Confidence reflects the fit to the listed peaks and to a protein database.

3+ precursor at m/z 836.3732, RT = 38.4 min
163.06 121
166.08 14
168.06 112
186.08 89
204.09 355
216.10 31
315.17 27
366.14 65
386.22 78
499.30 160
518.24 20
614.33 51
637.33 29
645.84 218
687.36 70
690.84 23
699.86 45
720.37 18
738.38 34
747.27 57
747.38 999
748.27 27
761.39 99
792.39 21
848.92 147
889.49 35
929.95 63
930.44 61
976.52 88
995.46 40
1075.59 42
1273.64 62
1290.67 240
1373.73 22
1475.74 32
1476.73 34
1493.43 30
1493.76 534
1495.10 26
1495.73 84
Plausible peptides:
1. TN[Glycan:HexNAc2Hex5]VSKFDLPNR	good
Formula: C102H167N19O53; Error: +0.8 ppm; Matched intensity: 80%; Bonds covered: 7 of 10; Protein: Sarcalumenin (Srl, Q7TQ48); Protein positions: 387-397; Species: Mus musculus; Measured neutral mass: 2506.098 Da; Residues whose order the peaks leave open: T1-N2, P9-R11
Fragment matches:
- oxonium HexNAc-2H2O, 168.06
- oxonium HexNAc-H2O, 186.08
- oxonium HexNAc, 204.09
- b2, 216.10
- b3, 315.17
- oxonium HexHexNAc, 366.14
- y3, 386.22
- y4, 499.30
- y5, 614.33
- Y0++, 645.84
- Y1++, 747.38
- y6, 761.39
- b7, 792.39
- Y2++, 848.92
- y7, 889.49
- Y3++, 929.95
- y8, 976.52
- y9, 1075.59
- Y0, 1290.67
- Y1, 1493.76

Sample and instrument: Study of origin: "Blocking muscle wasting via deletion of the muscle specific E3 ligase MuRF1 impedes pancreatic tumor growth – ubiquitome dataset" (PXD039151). Organism(s): Mus musculus. Recorded for this sample: material: tibialis anterior muscle (pooled); extract: diGly (K-ε-GG) ubiquitin remnant peptide enrichment. The sample was digested using trypsin. Data were collected with HCD fragmentation on Orbitrap Fusion Lumos.